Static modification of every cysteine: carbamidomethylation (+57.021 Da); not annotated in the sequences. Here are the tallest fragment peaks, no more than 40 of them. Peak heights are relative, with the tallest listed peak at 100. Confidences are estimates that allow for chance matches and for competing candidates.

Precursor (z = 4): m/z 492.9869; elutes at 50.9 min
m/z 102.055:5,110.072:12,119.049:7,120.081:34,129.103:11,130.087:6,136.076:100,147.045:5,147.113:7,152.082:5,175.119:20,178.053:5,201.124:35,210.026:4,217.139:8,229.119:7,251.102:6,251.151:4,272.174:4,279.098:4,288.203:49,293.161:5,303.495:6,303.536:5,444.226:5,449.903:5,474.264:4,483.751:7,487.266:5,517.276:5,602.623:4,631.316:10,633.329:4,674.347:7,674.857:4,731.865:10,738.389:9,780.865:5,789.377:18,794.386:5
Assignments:
y1 +R 175.119
y2 +L 288.203
y4 +ND 517.276
y5 +N 631.316
y6 +Y 794.386
y10^2 674.347
y10^3 449.903
y11^2 +D 731.865
y12^2 +D 789.377
y14^3 +DI 602.623
b2 +YD 279.098
y12-17^2 780.865
a2 251.102
int DI-28 201.124
int DI 229.119
H immonium 110.072
F immonium 120.081
Y immonium 136.076
Putative peptide: YDIDDIRHFYNNDLR - 99%
PTMs: none
Formula: C87H125N25O28
Share of listed intensity explained: 73%
Bonds covered: 10 of 14
From protein: Phenylalanine--tRNA ligase alpha subunit (pheS, A0ABT6TCX2)
Order taken from the database: I6-F9, N12-D13

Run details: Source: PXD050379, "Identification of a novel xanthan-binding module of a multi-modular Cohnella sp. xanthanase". The sample under study is from Cohnella sp. Sample details: strain: 56 VKM B-36720; genome: JAZDQE000000000; material: culture supernatant (secretome); extract: in-gel tryptic digest. Protease: trypsin. The instrument was Q Exactive HF, and the fragmentation method was HCD.